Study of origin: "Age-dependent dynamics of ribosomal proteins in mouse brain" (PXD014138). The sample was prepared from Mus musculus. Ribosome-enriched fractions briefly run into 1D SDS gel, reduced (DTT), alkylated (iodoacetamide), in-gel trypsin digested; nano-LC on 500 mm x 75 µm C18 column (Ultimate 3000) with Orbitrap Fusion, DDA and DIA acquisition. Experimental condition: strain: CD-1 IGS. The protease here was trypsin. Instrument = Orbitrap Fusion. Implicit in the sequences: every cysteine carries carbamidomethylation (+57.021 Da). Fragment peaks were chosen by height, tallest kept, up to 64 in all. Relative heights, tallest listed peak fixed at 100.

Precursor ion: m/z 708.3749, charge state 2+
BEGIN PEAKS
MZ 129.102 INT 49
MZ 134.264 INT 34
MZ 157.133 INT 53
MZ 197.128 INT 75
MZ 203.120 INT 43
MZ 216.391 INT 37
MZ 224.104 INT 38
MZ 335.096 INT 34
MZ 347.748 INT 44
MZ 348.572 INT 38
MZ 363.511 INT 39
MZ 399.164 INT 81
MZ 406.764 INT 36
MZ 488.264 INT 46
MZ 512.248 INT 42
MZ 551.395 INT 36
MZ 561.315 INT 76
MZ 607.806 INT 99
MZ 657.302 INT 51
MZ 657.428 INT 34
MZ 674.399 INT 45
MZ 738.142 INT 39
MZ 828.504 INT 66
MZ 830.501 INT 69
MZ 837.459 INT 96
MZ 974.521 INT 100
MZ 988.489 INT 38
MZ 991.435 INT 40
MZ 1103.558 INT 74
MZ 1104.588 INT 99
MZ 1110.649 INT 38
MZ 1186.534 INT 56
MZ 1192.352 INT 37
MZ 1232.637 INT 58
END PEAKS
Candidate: ALQEHYIWSLR
P(correct): 0.99
Molecular formula: C66H98N18O17
Calculated mass: 1414.7357 Da
Error: -0.3 ppm
Bond coverage: 5 of 10
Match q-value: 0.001
Source protein: Myosin phosphatase Rho-interacting protein (Mprip, Q5SWZ5)
Position in protein: 1862-1872
Observed mass: 1414.735 Da
Fragment annotation:
ion	m/z
y7	974.521
y9-NH3 2+	607.806
y6	837.459
y4	561.315
y8	1103.558
a2	157.133
y5	674.399